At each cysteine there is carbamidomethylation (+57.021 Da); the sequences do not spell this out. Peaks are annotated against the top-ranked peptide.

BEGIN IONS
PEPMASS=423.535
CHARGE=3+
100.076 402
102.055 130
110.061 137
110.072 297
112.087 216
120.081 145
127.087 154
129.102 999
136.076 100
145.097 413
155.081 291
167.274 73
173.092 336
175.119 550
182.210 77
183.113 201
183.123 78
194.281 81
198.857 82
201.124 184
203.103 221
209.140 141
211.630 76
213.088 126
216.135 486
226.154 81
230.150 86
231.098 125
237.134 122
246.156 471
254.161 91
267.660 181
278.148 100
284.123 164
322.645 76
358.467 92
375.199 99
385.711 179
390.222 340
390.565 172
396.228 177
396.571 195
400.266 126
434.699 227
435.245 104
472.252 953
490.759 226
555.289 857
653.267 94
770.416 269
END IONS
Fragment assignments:
102.055	E immonium
112.087	R-17 immonium
145.097	a(2)
155.081	b(2)-18
173.092	b(2)
175.119	y(1)
203.103	internal TE-28
213.088	internal TE-18
216.135	internal SK
231.098	internal TE
246.156	y(2)
278.148	y(5)-98^2
284.123	b(3)-18
375.199	y(3)
385.711	y(7)-98^2
434.699	y(7)^2
435.245	y(8)-98^2
472.252	y(4)
555.289	y(5)-98
653.267	y(5)
770.416	y(7)-98
Ranking:
- ATEVSKT[Phospho]PEAR	firm, 99%
Mods: phosphorylation on T7
Elemental formula: C49H86N15O22P
Bond coverage: 7 of 10
Protein match: Melanoma-associated antigen D2 (MAGED2, Q9UNF1)
Taxon: Homo sapiens
Residues the ladder does not order: A1-T2, E3-V4, S5-K6

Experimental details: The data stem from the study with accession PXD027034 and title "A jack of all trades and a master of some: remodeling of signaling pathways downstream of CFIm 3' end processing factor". Sample origin: Homo sapiens. MS/MS acquired on Q Exactive HF.